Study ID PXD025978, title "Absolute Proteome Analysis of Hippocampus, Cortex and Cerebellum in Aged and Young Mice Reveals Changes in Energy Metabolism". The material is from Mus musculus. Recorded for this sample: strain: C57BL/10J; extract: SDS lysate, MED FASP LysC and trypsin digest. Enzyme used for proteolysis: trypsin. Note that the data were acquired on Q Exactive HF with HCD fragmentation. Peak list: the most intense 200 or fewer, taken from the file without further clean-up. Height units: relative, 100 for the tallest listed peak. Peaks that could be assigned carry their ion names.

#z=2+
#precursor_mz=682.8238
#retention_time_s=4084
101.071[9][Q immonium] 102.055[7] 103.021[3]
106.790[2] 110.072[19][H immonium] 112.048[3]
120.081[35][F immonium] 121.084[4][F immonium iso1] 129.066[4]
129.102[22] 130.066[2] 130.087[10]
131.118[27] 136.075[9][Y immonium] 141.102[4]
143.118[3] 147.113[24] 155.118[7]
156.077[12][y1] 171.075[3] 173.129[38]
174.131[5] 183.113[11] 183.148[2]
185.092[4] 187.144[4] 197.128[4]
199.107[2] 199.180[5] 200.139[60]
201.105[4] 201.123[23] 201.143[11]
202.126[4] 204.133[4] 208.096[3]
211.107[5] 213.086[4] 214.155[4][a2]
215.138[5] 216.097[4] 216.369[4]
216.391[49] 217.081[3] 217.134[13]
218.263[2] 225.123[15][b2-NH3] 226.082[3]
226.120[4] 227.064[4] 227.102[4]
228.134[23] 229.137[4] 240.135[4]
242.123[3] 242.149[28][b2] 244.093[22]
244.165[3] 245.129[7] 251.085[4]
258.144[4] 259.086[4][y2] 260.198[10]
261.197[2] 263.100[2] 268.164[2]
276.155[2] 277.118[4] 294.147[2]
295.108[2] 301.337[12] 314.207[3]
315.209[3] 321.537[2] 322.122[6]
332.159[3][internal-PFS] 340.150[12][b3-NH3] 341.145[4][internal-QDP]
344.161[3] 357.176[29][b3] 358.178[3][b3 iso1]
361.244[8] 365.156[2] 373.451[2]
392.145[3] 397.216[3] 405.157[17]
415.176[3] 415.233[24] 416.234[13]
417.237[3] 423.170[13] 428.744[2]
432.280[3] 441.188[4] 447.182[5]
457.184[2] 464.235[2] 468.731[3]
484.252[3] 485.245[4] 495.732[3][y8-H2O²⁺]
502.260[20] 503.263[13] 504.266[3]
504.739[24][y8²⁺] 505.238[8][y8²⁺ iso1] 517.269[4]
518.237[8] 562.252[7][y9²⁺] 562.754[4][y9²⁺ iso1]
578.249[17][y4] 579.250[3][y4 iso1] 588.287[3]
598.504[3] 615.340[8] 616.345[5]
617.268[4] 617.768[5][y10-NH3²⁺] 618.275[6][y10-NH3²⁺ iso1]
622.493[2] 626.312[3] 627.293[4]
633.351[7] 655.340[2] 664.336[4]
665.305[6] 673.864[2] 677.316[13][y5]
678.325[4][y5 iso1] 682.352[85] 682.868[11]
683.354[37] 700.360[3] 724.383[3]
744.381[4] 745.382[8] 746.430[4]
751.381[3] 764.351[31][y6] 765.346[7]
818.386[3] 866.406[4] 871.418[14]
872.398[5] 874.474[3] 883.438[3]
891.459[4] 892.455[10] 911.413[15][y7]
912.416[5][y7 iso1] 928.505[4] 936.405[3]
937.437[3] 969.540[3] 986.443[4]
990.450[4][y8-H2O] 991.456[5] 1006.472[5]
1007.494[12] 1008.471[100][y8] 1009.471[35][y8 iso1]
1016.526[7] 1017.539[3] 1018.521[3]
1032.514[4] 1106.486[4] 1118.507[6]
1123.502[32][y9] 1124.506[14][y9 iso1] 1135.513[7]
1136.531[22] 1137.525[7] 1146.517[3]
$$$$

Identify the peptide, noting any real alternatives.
{"LQDPFSVYRCH": "near certain"}

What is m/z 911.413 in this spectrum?
You are looking at y7 at m/z 911.413, which corresponds to the last 7 residues (FSVYRCH), charge 1+.

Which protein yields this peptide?
Succinate dehydrogenase [ubiquinone] iron-sulfur subunit, mitochondrial (Sdhb, Q9CQA3), residues 236 to 246.